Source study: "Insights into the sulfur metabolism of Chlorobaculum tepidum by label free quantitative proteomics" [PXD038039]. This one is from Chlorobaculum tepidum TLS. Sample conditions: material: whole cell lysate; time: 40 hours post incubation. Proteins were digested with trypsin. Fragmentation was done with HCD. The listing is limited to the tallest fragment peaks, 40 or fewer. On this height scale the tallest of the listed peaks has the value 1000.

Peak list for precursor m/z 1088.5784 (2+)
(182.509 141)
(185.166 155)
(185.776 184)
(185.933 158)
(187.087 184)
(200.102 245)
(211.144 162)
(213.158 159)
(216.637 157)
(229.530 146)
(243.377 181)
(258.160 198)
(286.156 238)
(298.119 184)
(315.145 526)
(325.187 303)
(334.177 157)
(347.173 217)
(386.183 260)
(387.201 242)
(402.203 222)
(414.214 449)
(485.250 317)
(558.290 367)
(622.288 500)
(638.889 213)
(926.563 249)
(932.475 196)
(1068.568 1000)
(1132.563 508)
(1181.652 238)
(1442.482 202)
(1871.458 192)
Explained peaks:
258.160  a2
286.156  b2
325.187  int. PVQ
334.177  int. FSV
347.173  int. QAF
386.183  int. WQA
414.214  b3
485.250  b4
558.290  y6-CH4SO
622.288  y6
1068.568  y11-CH4SO
1132.563  y11
1181.652  y12-CH4SO
Best match: VWQAFSVLLPVQSVGVM[Oxidation]GDK
Assignment confidence: probable, 90%
PTMs: oxidation on M17
Molecular formula: C100H158N24O28S
Error: +1.1 ppm
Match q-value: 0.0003
Species: Chlorobaculum tepidum
Precursor neutral mass: 2175.142 Da
Order not fixed by the main ion series: V1-W2, F5-L9, P10-V14, G15-K20